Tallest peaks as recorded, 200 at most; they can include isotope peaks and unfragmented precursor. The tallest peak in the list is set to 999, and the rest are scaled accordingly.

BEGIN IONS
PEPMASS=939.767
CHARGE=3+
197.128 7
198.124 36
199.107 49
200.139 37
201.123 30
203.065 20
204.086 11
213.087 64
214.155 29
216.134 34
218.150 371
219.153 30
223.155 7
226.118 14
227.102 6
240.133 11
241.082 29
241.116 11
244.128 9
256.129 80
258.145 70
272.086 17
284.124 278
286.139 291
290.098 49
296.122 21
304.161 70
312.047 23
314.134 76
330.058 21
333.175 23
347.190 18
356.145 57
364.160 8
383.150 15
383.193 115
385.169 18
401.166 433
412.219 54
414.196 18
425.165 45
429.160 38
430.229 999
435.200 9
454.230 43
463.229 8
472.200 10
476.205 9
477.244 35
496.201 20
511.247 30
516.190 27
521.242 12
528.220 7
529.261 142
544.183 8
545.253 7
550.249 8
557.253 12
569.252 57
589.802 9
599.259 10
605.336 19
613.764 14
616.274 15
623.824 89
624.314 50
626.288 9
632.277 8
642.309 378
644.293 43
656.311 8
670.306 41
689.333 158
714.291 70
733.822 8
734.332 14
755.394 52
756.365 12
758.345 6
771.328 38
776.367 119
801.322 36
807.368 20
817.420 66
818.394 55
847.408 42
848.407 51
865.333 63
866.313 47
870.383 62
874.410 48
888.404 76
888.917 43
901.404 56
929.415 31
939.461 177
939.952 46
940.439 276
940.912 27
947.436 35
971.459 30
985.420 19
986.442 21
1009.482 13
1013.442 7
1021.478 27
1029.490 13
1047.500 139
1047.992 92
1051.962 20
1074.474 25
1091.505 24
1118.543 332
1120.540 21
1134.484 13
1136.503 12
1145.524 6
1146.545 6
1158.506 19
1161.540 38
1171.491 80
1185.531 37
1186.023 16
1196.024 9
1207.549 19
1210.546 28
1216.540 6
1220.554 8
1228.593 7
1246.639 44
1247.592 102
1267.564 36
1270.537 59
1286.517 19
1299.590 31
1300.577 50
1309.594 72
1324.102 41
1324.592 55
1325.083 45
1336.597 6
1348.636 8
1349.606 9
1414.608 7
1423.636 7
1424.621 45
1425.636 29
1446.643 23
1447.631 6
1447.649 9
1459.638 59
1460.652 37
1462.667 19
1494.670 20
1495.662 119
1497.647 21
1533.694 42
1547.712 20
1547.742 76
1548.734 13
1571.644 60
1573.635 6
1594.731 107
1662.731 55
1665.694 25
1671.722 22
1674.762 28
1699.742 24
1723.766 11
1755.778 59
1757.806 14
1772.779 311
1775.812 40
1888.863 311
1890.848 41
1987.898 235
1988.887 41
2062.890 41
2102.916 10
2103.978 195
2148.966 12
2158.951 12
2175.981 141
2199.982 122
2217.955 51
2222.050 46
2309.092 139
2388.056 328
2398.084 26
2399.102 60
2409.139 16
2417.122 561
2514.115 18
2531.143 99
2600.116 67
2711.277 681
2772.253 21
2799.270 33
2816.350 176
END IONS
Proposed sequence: (cam)-IDDPTDSKPEDWDKPEHIPDPDAK (likely); alternatively ID(cam)DPTDSKPEDWDKPEHIPDPDAK (long shot)
The fragments leave the site open.
Organism: Mus musculus
Neutral mass: 2816.279 Da
Peak labels for the first candidate:
430.23	y_4
2417.12	y_21
401.17	b_3
642.31	y_6
218.15	y_2
1118.54	y_10
2388.06	b_20
1888.86	y_16
286.14	b_2
284.12	internal-PDA
2103.98	y_18
529.26	internal-PTDSK
2175.98	b_18
623.82	y_11 2+
314.13	internal-DPT
1547.74	y_13
258.15	a_2
714.29	b_6
2600.12	b_22
213.09	internal-DP
1571.64	b_13
2399.10	y_21-H2O
1270.54	b_11
569.25	b_10-H2O 2+
412.22	y_4-H2O
755.39	y_7
1300.58	b_22 2+
199.11	internal-PT
425.17	internal-PDPD
1246.64	y_11
1324.10	y_23 2+
2062.89	b_17
429.16	internal-DDPT
771.33	internal-PEDWDK
200.14	y_2-H2O
1185.53	b_20-H2O 2+
198.12	internal-SK-H2O
801.32	b_7
477.24	internal-PEHI
216.13	internal-SK
929.42	b_8
219.15	y_2 M+1
511.25	y_9 2+
201.12	y_2-NH3
1699.74	b_14
333.18	y_3
296.12	internal-DPT-H2O
203.07	internal-DS
496.20	internal-PDPDA
2514.12	y_22-H2O
1186.02	b_20-H2O 2+ M+1
383.15	b_3-H2O
1548.73	y_13 M+1
2158.95	b_18-NH3
599.26	b_5
244.13	internal-DK
364.16	internal-PEH
463.23	internal-HIPD
545.25	y_5
227.10	internal-PE

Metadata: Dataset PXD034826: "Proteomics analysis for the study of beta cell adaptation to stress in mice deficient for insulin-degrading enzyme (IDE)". The sample was sourced from Mus musculus. The sample: strain: NOD; material: pancreatic islets. The digest was prepared with trypsin. Mass spectrometer: timsTOF. Fragments with a clear isotope pattern were recalculated as singly charged ions.